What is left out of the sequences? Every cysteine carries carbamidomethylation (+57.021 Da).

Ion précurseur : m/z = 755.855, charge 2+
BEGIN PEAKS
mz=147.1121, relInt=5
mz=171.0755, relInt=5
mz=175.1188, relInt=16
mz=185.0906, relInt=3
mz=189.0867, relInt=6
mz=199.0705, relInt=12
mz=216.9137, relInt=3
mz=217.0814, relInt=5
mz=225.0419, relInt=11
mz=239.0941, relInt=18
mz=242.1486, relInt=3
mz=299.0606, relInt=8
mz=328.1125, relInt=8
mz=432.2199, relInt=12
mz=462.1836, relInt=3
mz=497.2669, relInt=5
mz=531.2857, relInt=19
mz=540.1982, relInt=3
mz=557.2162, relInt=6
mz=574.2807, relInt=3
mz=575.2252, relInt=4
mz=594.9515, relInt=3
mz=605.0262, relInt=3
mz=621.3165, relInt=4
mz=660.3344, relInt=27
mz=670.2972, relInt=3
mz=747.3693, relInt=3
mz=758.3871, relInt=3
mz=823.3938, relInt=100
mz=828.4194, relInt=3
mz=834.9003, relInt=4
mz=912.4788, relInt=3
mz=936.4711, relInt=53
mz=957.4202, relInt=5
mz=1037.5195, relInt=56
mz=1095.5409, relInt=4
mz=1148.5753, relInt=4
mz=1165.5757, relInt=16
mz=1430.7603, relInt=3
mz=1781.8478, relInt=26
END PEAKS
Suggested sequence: DTEQTLYQ[Deamidated]VQER
ID confidence: confident
Other contenders: none
Modifications: deamidation on Q8; Calculated monoisotopic mass: 1509.6947 Da; Matched intensity: 73%; Bond coverage: 9 of 11; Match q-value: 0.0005; Protein: Laminin subunit beta-2 (LAMB2, P55268); Residues: 1634-1645; Organism: Homo sapiens; Residues whose order the peaks leave open: D1-T2, Q10-E11
Peak assignments:
m/z 175.1188: y1
m/z 189.0867: a2
m/z 199.0705: b2-H2O
m/z 217.0814: b2
m/z 328.1125: b3-H2O
m/z 432.2199: y3
m/z 531.2857: y4
m/z 557.2162: b5-H2O
m/z 574.2807: y9-H2O²⁺
m/z 575.2252: b5
m/z 660.3344: y5
m/z 670.2972: b6-H2O
m/z 823.3938: y6
m/z 936.4711: y7
m/z 1037.5195: y8
m/z 1148.5753: y9-NH3
m/z 1165.5757: y9

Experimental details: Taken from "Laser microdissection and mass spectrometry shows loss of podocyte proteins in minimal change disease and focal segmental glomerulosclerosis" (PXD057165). Species of origin: Homo sapiens. Experimental condition: material: kidney glomeruli (laser-microdissected, FFPE biopsy); clinical group: minimal change disease. Enzymatic digestion was performed using trypsin. Instrument of acquisition: Q Exactive.